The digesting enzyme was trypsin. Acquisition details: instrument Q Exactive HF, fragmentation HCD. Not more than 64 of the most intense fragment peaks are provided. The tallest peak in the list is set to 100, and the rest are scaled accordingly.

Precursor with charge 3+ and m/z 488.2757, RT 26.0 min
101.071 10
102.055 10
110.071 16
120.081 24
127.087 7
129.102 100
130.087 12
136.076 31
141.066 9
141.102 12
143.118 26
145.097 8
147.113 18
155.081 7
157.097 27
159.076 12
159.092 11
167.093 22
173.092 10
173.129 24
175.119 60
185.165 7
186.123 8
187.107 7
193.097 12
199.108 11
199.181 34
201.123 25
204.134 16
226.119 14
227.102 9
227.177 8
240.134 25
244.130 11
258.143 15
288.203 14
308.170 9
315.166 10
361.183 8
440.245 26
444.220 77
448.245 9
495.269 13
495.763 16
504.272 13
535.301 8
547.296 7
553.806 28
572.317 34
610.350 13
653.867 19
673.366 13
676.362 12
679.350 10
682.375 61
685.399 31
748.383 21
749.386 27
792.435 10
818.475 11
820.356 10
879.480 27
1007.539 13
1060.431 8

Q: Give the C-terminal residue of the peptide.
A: Arginine (R)

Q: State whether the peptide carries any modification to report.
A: Yes. What should be reported: carbamidomethylation on H7.

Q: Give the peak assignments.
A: y1 +R at 175.119; y4 +PGD at 444.220; y5 +K at 572.317; y6 +L at 685.399; y7 +H[Carbamidomethyl] at 879.480; y7++ at 440.245; y8 +Q at 1007.539; y8++ at 504.272; y9++ +V at 553.806; y10++ +L at 610.350; y11++ +S at 653.867; y12++ +G at 682.375; b2 +VG at 157.097; b3 +S at 244.130; y8-H2O++ at 495.269; y8-NH3++ at 495.763; y12-H2O++ at 673.366; b3-H2O at 226.119; a2 at 129.102; int PG-CO at 127.087; int PG at 155.081; int SL-CO at 173.129; int SL at 201.123; int GSL-H2O at 240.134; int GSL at 258.143; int H[Carbamidomethyl]L at 308.170; int LVQH[Carbamidomethyl] at 535.301; immonium Q at 101.071; immonium H at 110.071

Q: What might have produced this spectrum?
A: VGSLVQH[Carbamidomethyl]LKPGDR
Est. probability: 90%

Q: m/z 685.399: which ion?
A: The ion at m/z 685.399 is y6, corresponding to the last 6 residues (LKPGDR), charge 1+.

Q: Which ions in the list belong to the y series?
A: y1, y4, y5, y6, y7, y8, y9, y10, y11 and y12.

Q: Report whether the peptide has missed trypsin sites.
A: Zero missed sites.